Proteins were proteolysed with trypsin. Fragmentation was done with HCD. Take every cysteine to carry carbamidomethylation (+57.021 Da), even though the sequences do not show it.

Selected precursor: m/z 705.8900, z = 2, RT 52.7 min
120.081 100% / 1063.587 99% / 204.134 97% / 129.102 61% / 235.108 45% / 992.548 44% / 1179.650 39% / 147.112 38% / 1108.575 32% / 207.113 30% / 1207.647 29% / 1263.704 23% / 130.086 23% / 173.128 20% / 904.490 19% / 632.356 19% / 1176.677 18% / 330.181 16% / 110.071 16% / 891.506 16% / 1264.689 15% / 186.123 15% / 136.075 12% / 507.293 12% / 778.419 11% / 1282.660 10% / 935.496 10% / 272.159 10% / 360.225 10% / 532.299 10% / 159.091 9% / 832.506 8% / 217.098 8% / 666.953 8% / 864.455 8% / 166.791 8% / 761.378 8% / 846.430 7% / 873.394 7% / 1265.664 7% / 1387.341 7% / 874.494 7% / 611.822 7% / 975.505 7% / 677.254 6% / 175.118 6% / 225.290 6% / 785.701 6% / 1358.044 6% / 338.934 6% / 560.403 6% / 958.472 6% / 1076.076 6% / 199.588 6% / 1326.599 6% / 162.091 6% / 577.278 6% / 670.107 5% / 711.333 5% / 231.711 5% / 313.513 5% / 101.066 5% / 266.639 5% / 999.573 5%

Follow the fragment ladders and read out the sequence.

The precursor sits at m/z 705.8900 with charge 2+, so the neutral mass is 1409.765 Da.

The y series goes from the C-terminus, and its starting value is water plus a proton (19.018):
y1 147.112: +128.094 = K
y2 204.134: +57.022 = G
y(n) 360.225: +156.091 = a gap, perhaps R, or G + V
y(n) 507.293: +147.068 = F
y(n) 778.419: +271.126 = a gap, perhaps D + R
y(n) 891.506: +113.087 = L/I
y(n) 992.548: +101.042 = T
y(n) 1063.587: +71.039 = A
y(n) 1176.677: +113.090 = L/I
y(n) 1263.704: +87.027 = S
From the last y ion to the intact peptide (MH+): 147.07 = F

The b ladder begins at 1.007 (a proton) and is read from the N-terminus:
b2 235.108: +234.101 = a gap, perhaps A + Y, or F + S, or H + P
b(n) 904.490: +669.382 = a gap that this step does not resolve
b(n) 1108.575: +204.085 = a gap, perhaps F + G
b(n) 1207.647: +99.072 = V
Gap between the last b ion and the whole peptide (MH+, less water): 185.12 = a gap, perhaps G + K

b 1108.575 plus y 360.225 differs from the neutral mass plus two protons by 57.02 = G

The steps fix FSLATL[271.126 Da]FGVGK, where a mass stands for residues that they leave open. L = Leu or Ile.

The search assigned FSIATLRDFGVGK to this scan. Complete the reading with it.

RD accounts for the 271.126 gap (calc. 271.128).
Peptide mass: 1409.767 Da (calculated).

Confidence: 99%
Fragment ions: [(120.081, "F immonium"), (129.102, "y1-H2O"), (130.086, "y1-NH3"), (147.112, "y1"), (186.123, "y2-H2O"), (204.134, "y2"), (207.113, "a2"), (217.098, "b2-H2O"), (235.108, "b2"), (272.159, "int(SIA)"), (330.181, "b3-H2O"), (360.225, "y4"), (507.293, "y5"), (532.299, "y10²⁺"), (632.356, "y12²⁺"), (778.419, "y7"), (891.506, "y8"), (904.490, "b8"), (992.548, "y9"), (1063.587, "y10"), (1108.575, "b10"), (1176.677, "y11"), (1179.650, "a11"), (1207.647, "b11"), (1263.704, "y12")]